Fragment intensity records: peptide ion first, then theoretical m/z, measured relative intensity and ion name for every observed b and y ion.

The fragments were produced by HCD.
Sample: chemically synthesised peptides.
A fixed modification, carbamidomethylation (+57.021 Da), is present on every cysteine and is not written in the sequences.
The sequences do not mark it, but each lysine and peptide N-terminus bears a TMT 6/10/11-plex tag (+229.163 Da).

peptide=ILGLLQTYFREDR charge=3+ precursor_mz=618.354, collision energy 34
175.1190	999	y1
288.1484	10	y4^2+
290.1459	729	y2
343.2543	220	b1
361.6826	20	y5^2+
419.1885	60	y3
443.2143	30	y6^2+
456.3383	80	b2
493.7382	40	y7^2+
513.3598	160	b3
557.7675	30	y8^2+
614.3094	50	y9^2+
626.4438	569	b4
670.8515	10	y10^2+
699.3622	120	y11^2+
717.9371	90	b10^2+
739.5280	200	b5
755.9042	280	y12^2+
782.4584	470	b11^2+
839.9719	799	b12^2+
867.5865	40	b6
968.6342	20	b7

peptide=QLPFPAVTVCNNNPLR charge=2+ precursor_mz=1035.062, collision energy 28
175.1190	60	y1
358.2288	539	b1
385.2558	40	y3
471.3128	999	b2
499.2987	20	y4
568.3656	30	b3
677.8484	20	y12^2+
715.4340	210	b4
727.3846	10	y6
799.9090	30	y14^2+
856.4510	50	y15^2+
883.5239	30	b6
887.4152	30	y7
982.5923	50	b7
986.4836	20	y8
1083.6400	10	b8
1087.5312	50	y9
1182.7084	10	b9
1186.5997	10	y10
1354.6896	90	y12
1501.7581	10	y13
1598.8108	160	y14
1711.8949	20	y15

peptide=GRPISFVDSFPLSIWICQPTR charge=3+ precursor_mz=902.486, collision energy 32
175.1190	104	y1
276.1666	13	y2
370.7345	13	b5^2+
373.2194	130	y3
443.2928	52	b2
444.2687	65	b6^2+
480.7396	13	y7^2+
493.8029	91	b7^2+
501.2780	65	y4
537.2817	13	y8^2+
551.3163	999	b8^2+
594.8323	571	b9^2+
661.3086	311	y5
668.3666	506	b10^2+
685.8661	65	y11^2+
716.8929	195	b11^2+
773.4350	143	b12^2+
774.3927	376	y6
816.9510	169	b13^2+
873.4930	78	b14^2+
887.5300	39	b6
960.4720	649	y7
966.5327	26	b15^2+
986.5984	52	b7
1073.5560	221	y8
1101.6254	260	b8
1160.5881	467	y9
1188.6575	169	b9
1273.6721	169	y10
1335.7258	260	b10
1370.7250	532	y11
1517.7933	39	y12
1604.8253	91	y13
1632.8947	26	b13

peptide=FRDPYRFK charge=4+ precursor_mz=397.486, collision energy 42
267.1735	460	b2^2+
324.6870	999	b3^2+
340.2263	110	y3^2+
355.5328	40	b6^3+
373.2133	130	b4^2+
376.2757	809	y1
377.2386	330	b1
421.7579	140	y4^2+
454.7450	60	b5^2+
470.2843	709	y5^2+
523.3442	470	y2
533.3397	70	b2
648.3667	40	b3

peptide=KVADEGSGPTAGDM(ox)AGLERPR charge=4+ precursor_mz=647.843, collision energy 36
175.1190	158	y1
214.6400	315	y3^2+
272.1717	210	y2
294.2177	158	b1^2+
343.7519	210	b2^2+
364.2141	105	y6^2+
379.2704	158	b3^2+
399.7327	105	y7^2+
436.7839	999	b4^2+
473.2504	421	y8^2+
501.3052	263	b5^2+
529.8160	158	b6^2+
573.3320	368	b7^2+
587.4281	53	b1
601.8427	894	b8^2+
650.3691	105	b9^2+
700.8929	421	b10^2+
727.4210	210	y6
736.4115	158	b11^2+
764.9222	210	b12^2+
794.3808	105	y16^2+
805.4177	105	b20^3+
822.4357	683	b13^2+
858.9021	158	y17^2+
872.5605	105	b4

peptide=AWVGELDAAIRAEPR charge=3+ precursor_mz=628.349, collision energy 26
175.1190	30	y1
272.1717	999	y2
301.2073	30	b1
442.2591	420	y8^2+
472.2514	10	y4
487.2866	20	b2
556.3146	60	y10^2+
586.3550	20	b3
649.3466	20	y12^2+
698.8808	10	y13^2+
706.3984	10	b11^2+
741.9169	10	b12^2+
772.4191	30	b5
791.9205	20	y14^2+
806.4382	570	b13^2+
1000.5301	50	b7

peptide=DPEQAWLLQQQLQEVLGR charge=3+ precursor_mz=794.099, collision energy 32
175.1190	100	y1
232.1404	420	y2
444.2929	170	y4
571.2925	120	b3
573.3355	210	y5
699.3511	240	b4
701.3940	300	y6
770.3882	999	b5
814.4781	200	y7
942.5367	240	y8
956.4675	440	b6
1069.5516	320	b7
1070.5953	519	y9
1182.6356	230	b8
1198.6538	170	y10
1310.6942	90	b9
1311.7379	190	y11

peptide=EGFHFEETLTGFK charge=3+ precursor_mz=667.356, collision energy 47
350.6844	380	b4^2+
359.2128	90	b1
376.2757	190	y1
416.2343	330	b2
424.2186	60	b5^2+
488.7399	90	b6^2+
523.3442	90	y2
553.2612	30	b7^2+
563.3027	999	b3
580.3656	180	y3
681.4133	150	y4
700.3616	290	b4
794.4974	30	y5
847.4300	20	b5
895.5450	10	y6
976.4726	10	b6